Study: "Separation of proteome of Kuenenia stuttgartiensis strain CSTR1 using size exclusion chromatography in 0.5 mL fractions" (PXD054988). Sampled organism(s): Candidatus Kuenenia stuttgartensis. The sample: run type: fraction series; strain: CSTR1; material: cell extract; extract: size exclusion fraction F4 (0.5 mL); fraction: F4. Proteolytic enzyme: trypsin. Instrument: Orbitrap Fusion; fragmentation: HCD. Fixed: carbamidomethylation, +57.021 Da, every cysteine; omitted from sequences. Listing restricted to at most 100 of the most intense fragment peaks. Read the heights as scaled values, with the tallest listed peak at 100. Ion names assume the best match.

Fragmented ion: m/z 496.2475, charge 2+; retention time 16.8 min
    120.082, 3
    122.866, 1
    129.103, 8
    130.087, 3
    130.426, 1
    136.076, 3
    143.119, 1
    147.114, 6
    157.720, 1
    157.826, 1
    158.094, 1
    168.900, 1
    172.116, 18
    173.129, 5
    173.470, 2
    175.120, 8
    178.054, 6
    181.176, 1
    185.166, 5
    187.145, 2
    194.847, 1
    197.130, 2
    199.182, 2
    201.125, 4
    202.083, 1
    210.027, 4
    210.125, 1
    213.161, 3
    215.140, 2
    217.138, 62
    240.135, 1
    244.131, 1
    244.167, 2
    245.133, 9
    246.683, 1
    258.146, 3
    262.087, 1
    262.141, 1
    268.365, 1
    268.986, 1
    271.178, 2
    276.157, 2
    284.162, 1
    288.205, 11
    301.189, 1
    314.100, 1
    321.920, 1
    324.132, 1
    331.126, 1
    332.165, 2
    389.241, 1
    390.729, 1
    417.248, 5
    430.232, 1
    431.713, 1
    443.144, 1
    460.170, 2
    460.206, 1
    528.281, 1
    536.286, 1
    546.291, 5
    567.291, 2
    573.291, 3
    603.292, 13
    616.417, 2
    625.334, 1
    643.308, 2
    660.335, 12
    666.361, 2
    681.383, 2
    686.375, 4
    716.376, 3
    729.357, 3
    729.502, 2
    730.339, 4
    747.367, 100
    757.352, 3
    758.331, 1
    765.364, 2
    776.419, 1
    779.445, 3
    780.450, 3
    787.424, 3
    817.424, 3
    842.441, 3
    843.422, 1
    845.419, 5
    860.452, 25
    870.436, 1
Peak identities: y6 747.367, a2 217.138, y7 860.452, y5 660.335, y2 288.205, b2 245.133, y1 175.120, y4 546.291, y3 417.248, internal LS-CO 173.129, internal LS 201.125, y6-NH3 730.339, y7-H2O 842.441, y6-H2O 729.357, internal SNEE 460.170, y5-NH3 643.308, b3 332.165, y2-NH3 271.178, internal SN 202.083, y7-NH3 843.422, internal SNE 331.126, y1-NH3 158.094, y4-H2O 528.281
Plausible peptides:
- MLSNEEIR (99%)
Formula: C40H70N12O15S | Theoretical neutral mass: 990.4804 Da | Intensity explained: 62% | Cleavages seen: 7 of 7